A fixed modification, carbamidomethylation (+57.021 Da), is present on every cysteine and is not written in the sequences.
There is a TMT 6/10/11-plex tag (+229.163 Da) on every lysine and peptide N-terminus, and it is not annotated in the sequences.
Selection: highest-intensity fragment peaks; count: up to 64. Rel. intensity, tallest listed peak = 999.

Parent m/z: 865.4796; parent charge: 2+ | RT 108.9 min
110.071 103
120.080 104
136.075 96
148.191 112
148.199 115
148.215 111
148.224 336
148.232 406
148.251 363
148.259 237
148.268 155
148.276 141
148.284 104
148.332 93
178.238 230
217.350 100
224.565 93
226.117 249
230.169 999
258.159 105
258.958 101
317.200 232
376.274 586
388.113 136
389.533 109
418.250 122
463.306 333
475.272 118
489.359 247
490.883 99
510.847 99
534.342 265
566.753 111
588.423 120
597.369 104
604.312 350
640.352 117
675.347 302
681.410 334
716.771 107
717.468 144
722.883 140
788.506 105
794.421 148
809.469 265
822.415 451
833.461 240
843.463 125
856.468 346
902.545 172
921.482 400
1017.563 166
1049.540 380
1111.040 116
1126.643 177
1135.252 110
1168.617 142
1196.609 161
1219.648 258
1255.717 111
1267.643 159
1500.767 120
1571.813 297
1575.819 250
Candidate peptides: {"STGEAFVQFASK": 0.99}
PTMs: only the fixed ones; Calculated monoisotopic mass: 1728.9452 Da; Precursor mass error: -0.3 ppm; Share of listed intensity explained: 48%; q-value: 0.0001; Source protein: RRM domain-containing protein (HNRNPH3, A0ABI7ZBL6); Organism: Felis catus; Observed mass: 1728.945 Da; Order not fixed by the main ion series: none
What each peak is:
imm. F 120.08
intact tag 230.17
b1 317.20
y1 376.27
b2 418.25
y2 463.31
b3 475.27
y3 534.34
b4 604.31
b5 675.35
y4 681.41
a6 794.42
y5 809.47
b6 822.42
precursor-18^2 856.47
b7 921.48
b8 1049.54
y8 1126.64
a9 1168.62
b9 1196.61
b10 1267.64

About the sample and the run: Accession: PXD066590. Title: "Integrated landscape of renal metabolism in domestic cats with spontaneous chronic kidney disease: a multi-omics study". The sample under study is from Felis catus. The sample: material: kidney cortex. Proteins were cut into peptides with trypsin. Instrument for these spectra: Orbitrap Fusion Lumos.